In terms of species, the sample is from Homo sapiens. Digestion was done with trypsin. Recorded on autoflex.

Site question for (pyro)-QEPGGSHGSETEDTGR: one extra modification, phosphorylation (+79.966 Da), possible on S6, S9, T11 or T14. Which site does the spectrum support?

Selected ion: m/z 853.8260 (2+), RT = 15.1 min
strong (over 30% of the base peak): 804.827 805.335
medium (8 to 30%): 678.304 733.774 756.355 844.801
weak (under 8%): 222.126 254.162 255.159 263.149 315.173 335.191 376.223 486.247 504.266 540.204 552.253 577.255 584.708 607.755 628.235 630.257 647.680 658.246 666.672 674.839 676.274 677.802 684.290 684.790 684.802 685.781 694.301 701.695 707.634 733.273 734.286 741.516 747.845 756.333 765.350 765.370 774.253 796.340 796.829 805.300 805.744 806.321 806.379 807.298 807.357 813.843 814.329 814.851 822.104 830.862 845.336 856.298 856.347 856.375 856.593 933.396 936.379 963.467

Assigned site S9: (pyro)-QEPGGSHGS(ph)ETEDTGR. y6 at 678.304 and y7 at 807.357: consistent with S9, not with T11. y10²⁺ at 584.708 and b7 at 676.274 will fit S9 but will not fit S6. Putting the modification on S9 matches y5 at 577.255, y6 at 678.304 and y7 at 807.357; putting it on T14 does not.

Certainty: 95%
Explained peaks:
577.255: y5
678.304: y6
807.357: y7
584.708: y10²⁺
628.235: y11²⁺
733.774: y14²⁺
676.274: b7
315.173: y3-H2O
933.396: y9-H3PO4
607.755: y12-H3PO4²⁺
684.790: y14-H3PO4²⁺
658.246: b7-H2O
804.827: precursor-H3PO4²⁺
844.801: precursor-H2O²⁺